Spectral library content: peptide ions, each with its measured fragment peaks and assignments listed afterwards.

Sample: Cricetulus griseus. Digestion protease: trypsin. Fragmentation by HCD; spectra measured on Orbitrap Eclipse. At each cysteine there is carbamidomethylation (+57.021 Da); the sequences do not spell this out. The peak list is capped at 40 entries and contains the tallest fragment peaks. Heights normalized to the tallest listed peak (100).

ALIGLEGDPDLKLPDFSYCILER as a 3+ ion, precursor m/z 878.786
185.129 -> I=26 [b2]; 213.087 -> I=18 [internal DP]; 214.157 -> I=7; 242.151 -> I=12; 284.199 -> I=7
341.219 -> I=10; 355.233 -> I=28 [b4]; 454.266 -> I=12 [internal PDLK]; 484.283 -> I=7; 567.350 -> I=12 [internal PDLKL]
619.351 -> I=11; 627.255 -> I=10; 650.294 -> I=13 [y10²⁺]; 650.804 -> I=9; 747.363 -> I=8
827.436 -> I=7 [y13²⁺]; 827.927 -> I=9; 853.417 -> I=8 [y6]; 861.439 -> I=9; 868.441 -> I=9
895.679 -> I=9; 933.472 -> I=41 [y15²⁺]; 940.444 -> I=13 [y7]; 941.473 -> I=8; 985.520 -> I=12
1019.490 -> I=14 [y17²⁺]; 1020.012 -> I=15; 1038.548 -> I=19; 1075.020 -> I=11 [y18-H2O²⁺]; 1084.020 -> I=13 [y18²⁺]
1084.526 -> I=38; 1087.512 -> I=19 [y8]; 1140.571 -> I=12 [y19²⁺]; 1169.068 -> I=35 [y20²⁺]; 1169.569 -> I=58 [y20²⁺ isotope]
1225.606 -> I=10 [y21²⁺]; 1226.126 -> I=17; 1299.607 -> I=100 [y10]; 1304.675 -> I=18; 1412.690 -> I=26 [y11]
Conf.: firm, 99%

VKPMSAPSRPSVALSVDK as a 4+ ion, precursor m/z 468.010
153.102 -> I=7; 157.134 -> I=8; 169.097 -> I=7 [internal AP]; 175.118 -> I=13; 185.165 -> I=11
201.105 -> I=7; 226.118 -> I=8; 228.171 -> I=9 [b2]; 262.138 -> I=21 [y2]; 316.132 -> I=7 [internal PMS]
361.207 -> I=8 [y3]; 366.177 -> I=11; 387.170 -> I=8 [internal PMSA]; 394.189 -> I=10; 400.723 -> I=8 [y8-H2O²⁺]
419.237 -> I=24 [y12³⁺]; 432.723 -> I=50; 448.241 -> I=37 [y4]; 472.224 -> I=8; 525.276 -> I=7 [b5-H2O]
541.277 -> I=10; 549.318 -> I=8; 561.320 -> I=13 [y5]; 579.829 -> I=15 [y11²⁺]; 619.343 -> I=12 [b12²⁺]
628.352 -> I=100 [y12²⁺]; 632.356 -> I=12 [y6]; 633.318 -> I=10; 634.300 -> I=10; 663.872 -> I=7 [y13²⁺]
685.354 -> I=9; 695.379 -> I=10; 696.356 -> I=9; 703.386 -> I=7; 707.384 -> I=10 [y14²⁺]
732.447 -> I=7; 767.385 -> I=18; 808.461 -> I=7; 994.556 -> I=7; 1081.548 -> I=8
Conf.: firm, 99%

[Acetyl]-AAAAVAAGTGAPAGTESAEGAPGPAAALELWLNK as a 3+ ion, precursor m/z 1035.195
256.129 -> I=32 [b3]; 261.155 -> I=9 [y2]; 327.166 -> I=78 [b4]; 374.239 -> I=8 [y3]; 426.234 -> I=64 [b5]
456.210 -> I=6 [internal PAGTE]; 465.243 -> I=9 [internal PGPAAA]; 497.271 -> I=55 [b6]; 560.320 -> I=10 [y4]; 568.307 -> I=26 [b7]
585.305 -> I=6; 625.328 -> I=13 [b8]; 673.399 -> I=6 [y5]; 690.385 -> I=34 [y13²⁺]; 707.367 -> I=6
726.388 -> I=8; 731.376 -> I=5; 743.321 -> I=10; 765.390 -> I=17 [b10-H2O]; 802.457 -> I=7
820.448 -> I=8; 836.425 -> I=11 [b11-H2O]; 853.367 -> I=9; 871.371 -> I=17; 915.524 -> I=6 [y7]
961.469 -> I=8; 986.566 -> I=6 [y8]; 1006.532 -> I=6; 1074.545 -> I=9; 1125.571 -> I=13 [y23²⁺]
1139.488 -> I=6; 1157.508 -> I=6; 1210.527 -> I=5; 1225.690 -> I=8 [y11]; 1316.671 -> I=8
1379.766 -> I=100 [y13]; 1429.766 -> I=7; 1450.784 -> I=6; 1507.835 -> I=14 [y15]; 1636.877 -> I=6 [y16]
Conf.: firm, 99%